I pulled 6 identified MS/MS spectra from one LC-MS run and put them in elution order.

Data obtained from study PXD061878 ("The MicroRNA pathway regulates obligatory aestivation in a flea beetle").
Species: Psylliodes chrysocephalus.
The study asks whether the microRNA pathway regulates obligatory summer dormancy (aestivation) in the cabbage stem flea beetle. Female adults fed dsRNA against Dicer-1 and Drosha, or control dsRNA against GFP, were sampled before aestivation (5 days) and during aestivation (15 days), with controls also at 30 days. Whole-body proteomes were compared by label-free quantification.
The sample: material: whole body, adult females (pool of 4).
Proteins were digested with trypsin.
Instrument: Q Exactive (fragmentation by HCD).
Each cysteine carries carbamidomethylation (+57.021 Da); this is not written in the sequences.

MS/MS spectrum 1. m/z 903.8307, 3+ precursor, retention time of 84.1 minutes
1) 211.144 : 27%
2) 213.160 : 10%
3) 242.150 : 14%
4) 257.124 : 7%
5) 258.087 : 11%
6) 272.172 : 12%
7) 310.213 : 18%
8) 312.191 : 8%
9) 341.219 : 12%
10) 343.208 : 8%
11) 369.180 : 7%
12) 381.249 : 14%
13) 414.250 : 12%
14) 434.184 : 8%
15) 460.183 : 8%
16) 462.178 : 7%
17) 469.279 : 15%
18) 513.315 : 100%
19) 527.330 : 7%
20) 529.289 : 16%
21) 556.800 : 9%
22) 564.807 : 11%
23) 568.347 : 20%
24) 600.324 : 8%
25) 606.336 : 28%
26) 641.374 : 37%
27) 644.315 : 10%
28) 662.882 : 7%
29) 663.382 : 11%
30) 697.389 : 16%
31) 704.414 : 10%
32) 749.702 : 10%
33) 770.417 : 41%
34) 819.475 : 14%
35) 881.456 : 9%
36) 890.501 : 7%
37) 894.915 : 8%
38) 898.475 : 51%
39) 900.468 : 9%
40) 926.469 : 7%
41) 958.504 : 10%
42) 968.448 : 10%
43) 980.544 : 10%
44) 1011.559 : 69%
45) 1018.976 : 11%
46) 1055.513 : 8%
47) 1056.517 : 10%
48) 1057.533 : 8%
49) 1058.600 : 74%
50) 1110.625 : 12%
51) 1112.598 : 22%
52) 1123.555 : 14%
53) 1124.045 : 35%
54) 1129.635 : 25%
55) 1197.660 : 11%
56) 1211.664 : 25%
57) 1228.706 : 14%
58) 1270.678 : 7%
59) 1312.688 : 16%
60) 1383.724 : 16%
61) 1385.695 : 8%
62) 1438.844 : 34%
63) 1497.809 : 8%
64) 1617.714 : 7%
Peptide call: VLQQVESTLNVLADSVLQEQPQLR selected as M+2 0.99
Intensity explained: 46%; Bonds covered: 16 of 23; Organism: Psylliodes chrysocephalus; Order not fixed by the main ion series: V1-L2, S7-N10, P21-R24
Annotated peaks:
| m/z | ion |
|---|---|
| 213.160 | b2+ |
| 242.150 | internal LQ |
| 257.124 | internal QQ |
| 341.219 | b3+ |
| 469.279 | b4+ |
| 513.315 | y4+ |
| 568.347 | b5+ |
| 641.374 | y5+ |
| 697.389 | b6+ |
| 770.417 | y6+ |
| 881.456 | y7-NH3+ |
| 898.475 | y7+ |
| 980.544 | b9-H2O+ |
| 1011.559 | y8+ |
| 1110.625 | y9+ |
| 1112.598 | b10+ |
| 1197.660 | y10+ |
| 1211.664 | b11+ |
| 1312.688 | y11+ |
| 1383.724 | y12+ |

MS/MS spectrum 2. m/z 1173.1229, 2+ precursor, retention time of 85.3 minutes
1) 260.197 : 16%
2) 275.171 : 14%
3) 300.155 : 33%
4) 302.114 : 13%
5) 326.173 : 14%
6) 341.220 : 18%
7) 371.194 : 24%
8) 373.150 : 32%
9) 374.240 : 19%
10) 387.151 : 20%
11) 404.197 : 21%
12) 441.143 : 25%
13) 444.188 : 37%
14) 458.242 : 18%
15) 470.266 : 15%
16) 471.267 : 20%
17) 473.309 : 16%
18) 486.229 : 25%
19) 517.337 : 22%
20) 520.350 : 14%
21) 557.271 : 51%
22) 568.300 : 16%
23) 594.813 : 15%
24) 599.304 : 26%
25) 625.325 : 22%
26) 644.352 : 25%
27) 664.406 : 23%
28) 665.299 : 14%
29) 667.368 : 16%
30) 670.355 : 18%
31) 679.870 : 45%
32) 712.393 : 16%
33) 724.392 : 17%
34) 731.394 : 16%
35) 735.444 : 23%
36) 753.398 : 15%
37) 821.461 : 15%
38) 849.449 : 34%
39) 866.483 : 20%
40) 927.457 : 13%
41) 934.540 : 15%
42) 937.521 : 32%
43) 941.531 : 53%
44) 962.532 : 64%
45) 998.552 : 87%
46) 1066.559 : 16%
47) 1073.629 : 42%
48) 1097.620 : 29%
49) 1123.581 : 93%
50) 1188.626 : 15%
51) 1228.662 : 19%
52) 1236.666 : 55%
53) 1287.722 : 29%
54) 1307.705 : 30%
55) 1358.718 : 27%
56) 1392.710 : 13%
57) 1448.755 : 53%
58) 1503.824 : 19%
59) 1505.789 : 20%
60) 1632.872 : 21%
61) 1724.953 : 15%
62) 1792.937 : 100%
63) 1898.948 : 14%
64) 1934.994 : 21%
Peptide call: VIQEELEDTITPVEEVLFLK selected as M+1 0.85
Intensity explained: 12%; Bonds covered: 9 of 19; Organism: Psylliodes chrysocephalus; Order not fixed by the main ion series: V1-I2, D8-T11, P12-V16, L17-F18, L19-K20
Annotated peaks:
| m/z | ion |
|---|---|
| 260.197 | y2+ |
| 341.220 | b3+ |
| 470.266 | b4+ |
| 520.350 | y4+ |
| 599.304 | b5+ |
| 712.393 | b6+ |
| 1066.559 | y18++ |
| 1073.629 | y9+ |
| 1503.824 | y13+ |
| 1632.872 | y14+ |

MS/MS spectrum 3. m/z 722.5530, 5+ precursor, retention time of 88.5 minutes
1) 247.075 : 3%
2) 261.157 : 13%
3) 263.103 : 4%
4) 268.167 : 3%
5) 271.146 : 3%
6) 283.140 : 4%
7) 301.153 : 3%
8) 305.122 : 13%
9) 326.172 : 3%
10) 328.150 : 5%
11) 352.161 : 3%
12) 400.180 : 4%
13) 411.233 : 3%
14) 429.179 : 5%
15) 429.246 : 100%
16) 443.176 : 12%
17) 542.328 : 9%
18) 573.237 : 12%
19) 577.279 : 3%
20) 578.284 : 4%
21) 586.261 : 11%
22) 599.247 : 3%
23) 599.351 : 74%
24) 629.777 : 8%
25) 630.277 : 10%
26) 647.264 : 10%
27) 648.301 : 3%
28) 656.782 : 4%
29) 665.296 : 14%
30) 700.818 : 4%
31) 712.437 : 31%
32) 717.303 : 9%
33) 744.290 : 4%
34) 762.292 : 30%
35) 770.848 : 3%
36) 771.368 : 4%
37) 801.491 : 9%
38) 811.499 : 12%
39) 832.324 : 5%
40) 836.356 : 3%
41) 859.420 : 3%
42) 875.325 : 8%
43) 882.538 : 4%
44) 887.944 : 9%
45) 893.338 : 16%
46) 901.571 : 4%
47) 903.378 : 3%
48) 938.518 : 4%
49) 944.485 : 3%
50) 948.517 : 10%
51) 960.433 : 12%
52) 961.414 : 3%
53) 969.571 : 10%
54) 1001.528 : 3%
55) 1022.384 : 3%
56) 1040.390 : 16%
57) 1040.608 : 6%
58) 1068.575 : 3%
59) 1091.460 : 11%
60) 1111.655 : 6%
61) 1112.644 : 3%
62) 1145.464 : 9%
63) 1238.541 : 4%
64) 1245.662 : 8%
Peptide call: VVPTEDGFDMFPSSQWMDANQLAASAVLGIPANK selected as M+2 0.85
Intensity explained: 59%; Bonds covered: 13 of 33; Organism: Psylliodes chrysocephalus; Order not fixed by the main ion series: V1-D9, P12-L22, P31-A32, N33-K34
Annotated peaks:
| m/z | ion |
|---|---|
| 247.075 | internal DM |
| 261.157 | y2+ |
| 263.103 | internal FD |
| 268.167 | internal GIP |
| 283.140 | internal PAN |
| 301.153 | internal AASA |
| 328.150 | internal PTE |
| 400.180 | internal PSSQ |
| 411.233 | y4-H2O+ |
| 429.246 | y4+ |
| 443.176 | internal PTED |
| 542.328 | y5+ |
| 586.261 | internal PSSQW |
| 599.351 | y6+ |
| 647.264 | internal PTEDGF |
| 712.437 | y7+ |
| 717.303 | internal PSSQWM |
| 811.499 | y8+ |
| 882.538 | y9+ |
| 960.433 | b9+ |
| 969.571 | y10+ |
| 1040.608 | y11+ |
| 1091.460 | b10+ |
| 1111.655 | y12+ |
| 1238.541 | b11+ |

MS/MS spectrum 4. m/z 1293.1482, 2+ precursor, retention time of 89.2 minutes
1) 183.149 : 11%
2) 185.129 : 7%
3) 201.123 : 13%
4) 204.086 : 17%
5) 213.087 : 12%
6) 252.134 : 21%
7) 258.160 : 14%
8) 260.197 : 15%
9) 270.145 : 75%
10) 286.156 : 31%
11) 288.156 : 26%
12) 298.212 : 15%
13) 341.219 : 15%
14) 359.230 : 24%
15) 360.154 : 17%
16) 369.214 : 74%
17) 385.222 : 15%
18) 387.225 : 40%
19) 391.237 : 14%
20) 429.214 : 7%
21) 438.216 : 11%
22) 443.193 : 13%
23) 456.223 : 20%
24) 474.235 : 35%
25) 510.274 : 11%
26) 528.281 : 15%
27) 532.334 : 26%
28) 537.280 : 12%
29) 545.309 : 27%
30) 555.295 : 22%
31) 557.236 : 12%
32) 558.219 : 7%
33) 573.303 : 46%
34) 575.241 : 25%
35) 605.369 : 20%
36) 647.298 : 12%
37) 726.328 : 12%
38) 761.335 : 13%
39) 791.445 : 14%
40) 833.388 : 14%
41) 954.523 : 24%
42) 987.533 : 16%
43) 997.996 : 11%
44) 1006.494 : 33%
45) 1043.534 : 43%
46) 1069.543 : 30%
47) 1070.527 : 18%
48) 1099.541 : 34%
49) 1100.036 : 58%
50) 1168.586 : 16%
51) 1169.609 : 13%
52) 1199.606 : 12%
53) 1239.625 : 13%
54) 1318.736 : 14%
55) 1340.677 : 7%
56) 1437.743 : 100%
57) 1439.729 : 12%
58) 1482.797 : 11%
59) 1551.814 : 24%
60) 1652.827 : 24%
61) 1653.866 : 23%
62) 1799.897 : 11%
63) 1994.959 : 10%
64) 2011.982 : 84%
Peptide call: VSTVWPDFTNPTAVDYWTLMLK selected as M+1 0.99
Intensity explained: 69%; Bonds covered: 17 of 21; Organism: Psylliodes chrysocephalus; Order not fixed by the main ion series: V1-S2, P6-D7, T18-L19, L21-K22
Annotated peaks:
| m/z | ion |
|---|---|
| 201.123 | internal TV |
| 213.087 | internal PD |
| 258.160 | internal VW-CO |
| 260.197 | y2+ |
| 270.145 | b3-H2O+ |
| 286.156 | internal VW |
| 288.156 | b3+ |
| 359.230 | a4+ |
| 360.154 | internal PDF |
| 369.214 | b4-H2O+ |
| 387.225 | b4+ |
| 391.237 | y3+ |
| 474.235 | internal STVW |
| 545.309 | a5+ |
| 555.295 | b5-H2O+ |
| 573.303 | b5+ |
| 605.369 | y5+ |
| 791.445 | y6+ |
| 954.523 | y7+ |
| 997.996 | y17-NH3++ |
| 1006.494 | y17++ |
| 1069.543 | y8+ |
| 1099.541 | y18++ |
| 1100.036 | y18++ isotope |
| 1168.586 | y9+ |
| 1199.606 | y20++ |
| 1239.625 | y10+ |
| 1340.677 | y11+ |
| 1437.743 | y12+ |
| 1551.814 | y13+ |
| 1652.827 | y14+ |
| 1799.897 | y15+ |
| 1994.959 | y17-NH3+ |
| 2011.982 | y17+ |

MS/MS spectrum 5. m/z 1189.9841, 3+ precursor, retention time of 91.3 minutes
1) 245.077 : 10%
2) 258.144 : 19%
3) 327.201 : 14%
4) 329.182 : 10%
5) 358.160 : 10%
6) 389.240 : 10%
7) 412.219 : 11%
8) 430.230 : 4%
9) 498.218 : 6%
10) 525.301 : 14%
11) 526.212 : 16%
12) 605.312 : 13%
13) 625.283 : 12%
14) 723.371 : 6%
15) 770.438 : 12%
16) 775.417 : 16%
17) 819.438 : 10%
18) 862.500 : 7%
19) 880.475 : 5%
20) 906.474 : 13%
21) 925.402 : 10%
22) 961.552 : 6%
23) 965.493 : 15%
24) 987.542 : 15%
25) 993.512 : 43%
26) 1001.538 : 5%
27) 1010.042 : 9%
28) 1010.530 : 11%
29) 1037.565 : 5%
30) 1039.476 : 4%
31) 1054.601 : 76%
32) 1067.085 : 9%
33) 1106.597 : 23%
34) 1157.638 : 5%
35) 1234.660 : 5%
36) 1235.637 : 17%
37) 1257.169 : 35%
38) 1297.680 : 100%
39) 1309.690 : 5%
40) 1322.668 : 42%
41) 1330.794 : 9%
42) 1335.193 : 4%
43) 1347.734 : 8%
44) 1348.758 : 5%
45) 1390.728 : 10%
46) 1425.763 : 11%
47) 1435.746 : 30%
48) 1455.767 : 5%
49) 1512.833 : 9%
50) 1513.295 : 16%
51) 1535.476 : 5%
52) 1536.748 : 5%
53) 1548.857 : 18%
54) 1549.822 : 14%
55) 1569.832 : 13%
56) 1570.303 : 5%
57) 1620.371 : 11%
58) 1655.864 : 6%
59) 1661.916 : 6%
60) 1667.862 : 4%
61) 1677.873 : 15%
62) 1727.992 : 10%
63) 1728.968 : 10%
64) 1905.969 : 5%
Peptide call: TGVATLNLQRPPVN[Deamidated]SLNLEILSEISSTLTDLEK selected as M+1 0.85
Intensity explained: 58%; Bonds covered: 20 of 32; Organism: Psylliodes chrysocephalus; Order not fixed by the main ion series: T1-V3, P11-S15, L16-L18, T27-L28, T29-D30, L31-K33
Annotated peaks:
| m/z | ion |
|---|---|
| 258.144 | b3+ |
| 329.182 | b4+ |
| 358.160 | internal DLE |
| 389.240 | y3+ |
| 412.219 | b5-H2O+ |
| 430.230 | b5+ |
| 525.301 | b6-H2O+ |
| 605.312 | y5+ |
| 770.438 | b8+ |
| 775.417 | b15++ |
| 819.438 | y7+ |
| 880.475 | b9-H2O+ |
| 906.474 | y8+ |
| 993.512 | y9+ |
| 1001.538 | b19-NH3++ |
| 1010.042 | b19++ |
| 1037.565 | b10-NH3+ |
| 1054.601 | b10+ |
| 1106.597 | y10+ |
| 1157.638 | b22-H2O++ |
| 1235.637 | y11+ |
| 1257.169 | y23++ |
| 1322.668 | y12+ |
| 1335.193 | y24++ |
| 1390.728 | y25-NH3++ |
| 1435.746 | y13+ |
| 1455.767 | y26++ |
| 1512.833 | y27++ |
| 1548.857 | y14+ |
| 1549.822 | b15+ |
| 1677.873 | y15+ |

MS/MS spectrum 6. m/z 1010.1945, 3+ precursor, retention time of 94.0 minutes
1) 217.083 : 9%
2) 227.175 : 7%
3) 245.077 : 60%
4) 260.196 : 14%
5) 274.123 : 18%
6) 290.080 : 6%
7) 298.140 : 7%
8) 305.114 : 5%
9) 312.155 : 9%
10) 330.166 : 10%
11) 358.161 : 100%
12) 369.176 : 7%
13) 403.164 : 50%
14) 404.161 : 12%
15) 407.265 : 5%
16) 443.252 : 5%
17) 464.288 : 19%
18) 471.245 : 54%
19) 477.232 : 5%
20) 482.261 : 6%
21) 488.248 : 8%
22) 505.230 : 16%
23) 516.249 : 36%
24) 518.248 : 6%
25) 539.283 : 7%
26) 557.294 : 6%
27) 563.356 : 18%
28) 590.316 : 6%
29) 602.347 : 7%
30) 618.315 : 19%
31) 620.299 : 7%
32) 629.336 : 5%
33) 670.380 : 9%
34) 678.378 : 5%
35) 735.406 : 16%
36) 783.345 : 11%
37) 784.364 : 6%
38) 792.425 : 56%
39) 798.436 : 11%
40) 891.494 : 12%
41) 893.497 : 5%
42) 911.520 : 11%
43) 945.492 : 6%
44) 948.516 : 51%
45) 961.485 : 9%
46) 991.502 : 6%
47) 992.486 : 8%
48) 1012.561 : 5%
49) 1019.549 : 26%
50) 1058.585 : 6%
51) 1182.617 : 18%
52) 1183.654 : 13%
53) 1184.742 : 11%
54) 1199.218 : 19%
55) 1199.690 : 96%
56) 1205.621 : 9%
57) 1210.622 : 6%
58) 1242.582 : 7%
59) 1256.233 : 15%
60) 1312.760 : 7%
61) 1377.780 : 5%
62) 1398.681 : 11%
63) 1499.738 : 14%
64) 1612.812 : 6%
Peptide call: DEIIFPTTGSLLQLTSEYAGVGGDVGFLK selected as M+1 0.99
Intensity explained: 53%; Bonds covered: 18 of 28; Organism: Psylliodes chrysocephalus; Order not fixed by the main ion series: D1-E2, P6-Q13, S16-E17, L28-K29
Annotated peaks:
| m/z | ion |
|---|---|
| 217.083 | a2+ |
| 227.175 | internal II |
| 245.077 | b2+ |
| 260.196 | y2+ |
| 330.166 | a3+ |
| 358.161 | b3+ |
| 407.265 | y3+ |
| 443.252 | a4+ |
| 464.288 | y4+ |
| 471.245 | b4+ |
| 557.294 | internal PTTGSL |
| 563.356 | y5+ |
| 590.316 | a5+ |
| 618.315 | b5+ |
| 678.378 | y6+ |
| 735.406 | y7+ |
| 792.425 | y8+ |
| 891.494 | y9+ |
| 948.516 | y10+ |
| 1019.549 | y11+ |
| 1182.617 | y12+ |
| 1205.621 | y24++ |
| 1398.681 | y14+ |
| 1499.738 | y15+ |
| 1612.812 | y16+ |